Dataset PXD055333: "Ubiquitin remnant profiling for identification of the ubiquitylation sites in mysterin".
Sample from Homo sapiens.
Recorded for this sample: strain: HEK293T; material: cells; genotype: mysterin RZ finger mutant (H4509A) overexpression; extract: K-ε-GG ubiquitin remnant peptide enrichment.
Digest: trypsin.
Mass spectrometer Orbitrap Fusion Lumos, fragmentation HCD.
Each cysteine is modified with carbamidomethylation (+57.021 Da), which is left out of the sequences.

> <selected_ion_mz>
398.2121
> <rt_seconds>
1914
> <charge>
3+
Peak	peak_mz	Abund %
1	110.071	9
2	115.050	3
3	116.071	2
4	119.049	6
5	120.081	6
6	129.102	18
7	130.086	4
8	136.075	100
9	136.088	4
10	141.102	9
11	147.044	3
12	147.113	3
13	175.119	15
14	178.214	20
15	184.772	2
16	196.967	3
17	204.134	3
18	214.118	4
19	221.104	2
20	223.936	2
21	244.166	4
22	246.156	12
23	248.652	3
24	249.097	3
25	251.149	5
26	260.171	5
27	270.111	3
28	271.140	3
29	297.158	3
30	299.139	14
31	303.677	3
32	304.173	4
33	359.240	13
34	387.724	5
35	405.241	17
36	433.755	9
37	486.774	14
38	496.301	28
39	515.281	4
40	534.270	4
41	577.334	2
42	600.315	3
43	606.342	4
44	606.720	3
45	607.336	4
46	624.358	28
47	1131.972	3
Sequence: YYK[+114.0429]QHLAR
Conf.: 0.99
Mass error: -0.4 ppm
Explained intensity: 60%
Backbone bonds with an ion: 7 of 7
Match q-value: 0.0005
Source protein: Cullin-3 (CUL3, Q13618)
Protein positions: 431-438
Observed mass: 1191.614 Da
Order not fixed by the main ion series: none
Peak annotations:
110.07,immonium H
136.08,immonium Y
175.12,y1
246.16,y2
248.65,y4^2+
251.15,int(HL)
299.14,a2
304.17,y5-NH3^2+
359.24,y3
433.76,y6^2+
496.30,y4
515.28,y7^2+
534.27,int(YK[+114.0429]Q)
607.34,y5-NH3
624.36,y5